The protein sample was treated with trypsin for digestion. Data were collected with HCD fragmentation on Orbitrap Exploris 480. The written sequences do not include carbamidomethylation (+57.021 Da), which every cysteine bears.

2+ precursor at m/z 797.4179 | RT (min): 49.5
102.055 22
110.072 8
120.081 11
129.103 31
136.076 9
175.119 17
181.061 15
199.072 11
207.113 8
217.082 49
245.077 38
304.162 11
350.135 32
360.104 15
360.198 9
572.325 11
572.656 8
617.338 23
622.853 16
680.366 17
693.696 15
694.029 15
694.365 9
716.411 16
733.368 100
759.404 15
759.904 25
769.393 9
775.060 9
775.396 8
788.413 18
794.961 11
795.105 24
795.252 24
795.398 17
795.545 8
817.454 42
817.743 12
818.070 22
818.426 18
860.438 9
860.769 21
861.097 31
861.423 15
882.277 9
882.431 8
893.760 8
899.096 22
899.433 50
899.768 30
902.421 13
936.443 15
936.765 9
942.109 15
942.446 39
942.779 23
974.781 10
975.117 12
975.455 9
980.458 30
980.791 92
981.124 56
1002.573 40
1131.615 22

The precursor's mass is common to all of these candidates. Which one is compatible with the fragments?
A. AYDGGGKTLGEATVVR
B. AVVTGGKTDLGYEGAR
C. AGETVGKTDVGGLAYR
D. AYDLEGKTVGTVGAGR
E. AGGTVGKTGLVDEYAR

Option D. b and y ions matched in the spectrum: 4 for A, 1 for B, 1 for C, 10 for D and 1 for E.

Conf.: 0.99
Ion assignments:
175.119 y1
360.198 y4
617.338 y7
716.411 y8
817.454 y9
1002.573 y11
1131.615 y12
622.853 y13++
680.366 y14++
350.135 b3
207.113 a2
788.413 p-H2O++
102.055 imm E
136.076 imm Y